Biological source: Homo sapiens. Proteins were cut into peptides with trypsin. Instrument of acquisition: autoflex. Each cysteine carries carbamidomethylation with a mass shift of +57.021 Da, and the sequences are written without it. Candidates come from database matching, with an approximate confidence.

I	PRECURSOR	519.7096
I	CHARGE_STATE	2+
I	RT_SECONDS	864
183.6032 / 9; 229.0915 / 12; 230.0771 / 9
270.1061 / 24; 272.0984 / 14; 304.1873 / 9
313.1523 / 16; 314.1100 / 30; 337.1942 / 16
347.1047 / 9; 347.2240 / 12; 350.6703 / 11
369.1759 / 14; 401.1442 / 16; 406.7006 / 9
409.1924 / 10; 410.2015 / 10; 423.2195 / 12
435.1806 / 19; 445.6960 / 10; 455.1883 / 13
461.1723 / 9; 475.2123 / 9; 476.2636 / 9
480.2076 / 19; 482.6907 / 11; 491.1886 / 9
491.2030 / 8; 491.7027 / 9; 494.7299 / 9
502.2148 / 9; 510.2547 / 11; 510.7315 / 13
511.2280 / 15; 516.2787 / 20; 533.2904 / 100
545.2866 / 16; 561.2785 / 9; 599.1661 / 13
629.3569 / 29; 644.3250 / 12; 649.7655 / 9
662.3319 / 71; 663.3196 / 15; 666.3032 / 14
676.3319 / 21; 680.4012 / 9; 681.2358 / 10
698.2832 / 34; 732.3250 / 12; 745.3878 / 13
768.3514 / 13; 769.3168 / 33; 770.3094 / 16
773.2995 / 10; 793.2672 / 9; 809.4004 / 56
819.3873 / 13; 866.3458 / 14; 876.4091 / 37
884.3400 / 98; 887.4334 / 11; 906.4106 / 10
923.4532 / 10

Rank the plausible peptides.
GPDADCFEK
P(correct): 99%
Other candidates: none

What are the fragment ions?
y7 at 884.3400, y5 at 698.2832, y6 at 769.3168, b3 at 270.1061, y7-H2O at 866.3458, y3 at 423.2195, y8-NH3²⁺ at 482.6907, y8²⁺ M+1 at 491.7027, y8²⁺ at 491.2030

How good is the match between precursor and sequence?
We calculate m/z 519.7135, so the error is -7.5 ppm.

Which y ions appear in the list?
y3, y5, y6, y7 and y8.

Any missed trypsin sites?
No, none.